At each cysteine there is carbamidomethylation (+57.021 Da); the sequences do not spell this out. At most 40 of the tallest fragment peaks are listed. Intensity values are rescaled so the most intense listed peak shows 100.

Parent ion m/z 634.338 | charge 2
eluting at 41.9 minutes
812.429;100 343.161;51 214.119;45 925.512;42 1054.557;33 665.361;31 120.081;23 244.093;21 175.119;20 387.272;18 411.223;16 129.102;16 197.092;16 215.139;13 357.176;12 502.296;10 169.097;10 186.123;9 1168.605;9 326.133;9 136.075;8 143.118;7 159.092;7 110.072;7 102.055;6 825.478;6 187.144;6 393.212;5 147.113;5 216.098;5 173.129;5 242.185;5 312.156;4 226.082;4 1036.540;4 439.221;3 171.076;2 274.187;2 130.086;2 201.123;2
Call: VNEIFYDLVR
Est. probability: 0.99
Other possibilities: none found
Calculated mass: 1266.6608 Da
Share of listed intensity explained: 80%
Bond coverage: 9 of 9
Precursor neutral mass: 1266.661 Da
What each peak is:
175.119,y1
274.187,y2
387.272,y3
502.296,y4
665.361,y5
812.429,y6
925.512,y7
1054.557,y8
1168.605,y9
214.119,b2
343.161,b3
1036.540,y8-H2O
197.092,b2-NH3
326.133,b3-NH3
439.221,b4-NH3
186.123,a2
216.098,int. NE-CO
226.082,int. NE-H2O
244.093,int. NE
357.176,int. NEI
102.055,immonium E
120.081,immonium F
136.075,immonium Y

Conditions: The sample analysed here came from Homo sapiens. Sample details: run type: fraction series; strain: Hep3B; material: cells; health: hepatocellular carcinoma; method: Q Exactive, data-dependent LC-MS/MS; fraction: fraction 11. Precursor fragmentation: HCD.